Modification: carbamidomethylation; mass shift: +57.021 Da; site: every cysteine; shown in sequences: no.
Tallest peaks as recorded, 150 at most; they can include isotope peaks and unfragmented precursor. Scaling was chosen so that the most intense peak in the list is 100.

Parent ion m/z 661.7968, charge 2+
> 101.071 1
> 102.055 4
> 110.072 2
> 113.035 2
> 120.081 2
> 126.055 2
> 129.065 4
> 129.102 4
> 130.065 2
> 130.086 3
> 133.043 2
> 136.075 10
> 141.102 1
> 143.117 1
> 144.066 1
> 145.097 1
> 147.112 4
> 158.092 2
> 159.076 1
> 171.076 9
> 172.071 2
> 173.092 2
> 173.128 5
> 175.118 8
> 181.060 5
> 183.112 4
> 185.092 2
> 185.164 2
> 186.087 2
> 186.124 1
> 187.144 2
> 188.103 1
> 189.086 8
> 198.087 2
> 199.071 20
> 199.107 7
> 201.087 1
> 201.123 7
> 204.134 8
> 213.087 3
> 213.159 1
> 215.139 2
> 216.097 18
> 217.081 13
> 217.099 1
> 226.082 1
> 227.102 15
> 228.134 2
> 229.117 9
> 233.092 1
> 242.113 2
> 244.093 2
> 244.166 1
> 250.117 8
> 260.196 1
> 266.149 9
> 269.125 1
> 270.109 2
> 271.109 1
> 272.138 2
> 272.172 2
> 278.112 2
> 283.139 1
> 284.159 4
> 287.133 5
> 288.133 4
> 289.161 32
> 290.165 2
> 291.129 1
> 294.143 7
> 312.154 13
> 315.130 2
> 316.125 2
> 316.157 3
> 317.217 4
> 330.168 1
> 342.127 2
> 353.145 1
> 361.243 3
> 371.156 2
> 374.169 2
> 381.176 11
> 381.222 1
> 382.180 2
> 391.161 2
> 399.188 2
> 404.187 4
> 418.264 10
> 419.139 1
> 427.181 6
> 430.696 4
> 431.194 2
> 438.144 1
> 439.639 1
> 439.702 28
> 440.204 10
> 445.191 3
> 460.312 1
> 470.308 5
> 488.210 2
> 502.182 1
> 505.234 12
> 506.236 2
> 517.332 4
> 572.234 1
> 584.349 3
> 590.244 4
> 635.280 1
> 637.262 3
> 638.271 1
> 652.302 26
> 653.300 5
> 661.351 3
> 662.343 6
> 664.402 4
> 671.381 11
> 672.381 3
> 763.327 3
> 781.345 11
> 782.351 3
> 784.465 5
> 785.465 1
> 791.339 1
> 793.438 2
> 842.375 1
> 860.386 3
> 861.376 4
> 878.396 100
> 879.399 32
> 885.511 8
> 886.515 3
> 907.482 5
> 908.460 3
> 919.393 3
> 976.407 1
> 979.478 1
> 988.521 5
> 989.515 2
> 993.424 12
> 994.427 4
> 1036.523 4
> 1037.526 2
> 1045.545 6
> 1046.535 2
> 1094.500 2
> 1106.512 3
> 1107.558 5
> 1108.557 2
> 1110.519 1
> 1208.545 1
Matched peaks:
* 175.12 = y1
* 289.16 = y2
* 404.19 = y3
* 505.23 = y4
* 652.30 = y5
* 781.35 = y6
* 878.40 = y7
* 439.70 = y7++
* 993.42 = y8
* 1106.51 = y9
* 217.08 = b2
* 330.17 = b3
* 445.19 = b4
* 919.39 = b8
* 158.09 = y1-NH3
* 272.14 = y2-NH3
* 488.21 = y4-NH3
* 635.28 = y5-NH3
* 763.33 = y6-H2O
* 860.39 = y7-H2O
* 861.38 = y7-NH3
* 430.70 = y7-H2O++
* 199.07 = b2-H2O
* 312.15 = b3-H2O
* 427.18 = b4-H2O
* 102.06 = a1
* 189.09 = a2
* 173.13 = internal SL-CO
* 183.11 = internal SL-H2O
* 185.09 = internal N[+0.9840]P-CO
* 199.11 = internal PE-CO
* 201.12 = internal SL
* 213.09 = internal N[+0.9840]P
* 227.10 = internal PE
* 229.12 = internal LN[+0.9840]
* 342.13 = internal N[+0.9840]PE
* 374.17 = internal PEF
* 590.24 = internal PEFTD
* 120.08 = imm. F
* 290.17 = y2 isotope
* 431.19 = y7-H2O++ isotope
* 440.20 = y7++ isotope
* 506.24 = y4 isotope
* 653.30 = y5 isotope
* 782.35 = y6 isotope
* 879.40 = y7 isotope
* 994.43 = y8 isotope
Rank 1: ESLN[+0.9840]PEFTDNR (prob. 99%)
Modified residues: deamidation on N4; Chemical formula: C55H83N15O23; Calculated mass: 1321.5786 Da; Mass error: +0.3 ppm; Share of listed intensity explained: 59%; From protein: Major vault protein alpha (mvpA, P34118); Protein positions: 427-437; Neutral mass: 1321.579 Da; Order taken from the database: E1-S2

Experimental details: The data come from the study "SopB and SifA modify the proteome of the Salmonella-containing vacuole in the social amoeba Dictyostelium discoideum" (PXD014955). The study covers Dictyostelium discoideum and Salmonella enterica subsp. enterica serovar Typhimurium str. 14028S. The sample: fraction: gel slice 3. The protein sample was treated with trypsin for digestion. Precursors were fragmented using HCD; instrument: Q Exactive.